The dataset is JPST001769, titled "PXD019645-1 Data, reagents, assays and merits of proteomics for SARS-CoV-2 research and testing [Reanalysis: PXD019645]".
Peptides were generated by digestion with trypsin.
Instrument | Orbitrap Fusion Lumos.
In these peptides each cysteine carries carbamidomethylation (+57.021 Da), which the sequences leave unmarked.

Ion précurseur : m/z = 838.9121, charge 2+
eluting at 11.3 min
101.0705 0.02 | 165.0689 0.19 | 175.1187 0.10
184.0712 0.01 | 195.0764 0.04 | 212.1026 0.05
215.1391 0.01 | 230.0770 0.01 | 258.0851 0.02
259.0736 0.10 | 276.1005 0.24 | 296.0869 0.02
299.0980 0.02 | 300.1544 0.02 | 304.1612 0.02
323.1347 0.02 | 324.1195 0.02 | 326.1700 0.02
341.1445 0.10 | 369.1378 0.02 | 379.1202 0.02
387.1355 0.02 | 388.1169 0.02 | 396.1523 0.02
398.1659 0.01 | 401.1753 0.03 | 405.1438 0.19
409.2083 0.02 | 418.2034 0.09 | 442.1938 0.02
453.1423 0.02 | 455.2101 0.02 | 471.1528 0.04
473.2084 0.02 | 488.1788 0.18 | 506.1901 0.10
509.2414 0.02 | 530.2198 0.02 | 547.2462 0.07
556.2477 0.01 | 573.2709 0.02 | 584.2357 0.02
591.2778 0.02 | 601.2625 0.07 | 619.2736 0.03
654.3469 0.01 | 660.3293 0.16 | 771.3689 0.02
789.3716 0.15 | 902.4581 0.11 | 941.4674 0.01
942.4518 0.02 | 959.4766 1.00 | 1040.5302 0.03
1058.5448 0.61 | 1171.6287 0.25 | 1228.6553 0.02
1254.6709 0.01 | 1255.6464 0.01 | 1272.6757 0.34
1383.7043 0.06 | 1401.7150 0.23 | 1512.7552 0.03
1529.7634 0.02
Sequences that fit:
- M[+15.9949]QETLVGLELENER | very high, 99%
Modified residues: oxidation on M1
Formula: C69H117N19O27S
Calculated mass: 1675.8087 Da
Share of listed intensity explained: 87%
Backbone bonds with an ion: 13 of 13
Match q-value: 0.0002
Peak labels: y8 (959.4766) | y9 (1058.5448) | y11 (1272.6757) | y10 (1171.6287) | b2 (276.1005) | y12 (1401.7150) | b3 (405.1438) | b4-H2O (488.1788) | y5 (660.3293) | y6 (789.3716) | y7 (902.4581) | b2-NH3 (259.0736) | b4 (506.1901) | b3-CH4SO (341.1445) | y1 (175.1187) | y3 (418.2034) | y4 (547.2462) | b5-H2O (601.2625) | y12-H2O (1383.7043) | b2-CH4SO (212.1026) | y3-NH3 (401.1753) | y13-NH3 (1512.7552) | y9-H2O (1040.5302) | b5 (619.2736) | y8-NH3 (942.4518) | y2 (304.1612) | b4-CH4SO (442.1938) | b3-H2O (387.1355) | a5 (591.2778) | y4-NH3 (530.2198) | int. GLE (300.1544) | y13 (1529.7634) | imm(Q) (101.0705) | b3-NH3 (388.1169) | int. TL (215.1391) | y8-H2O (941.4674) | y11-H2O (1254.6709) | b6-CH4SO (654.3469) | y11-NH3 (1255.6464)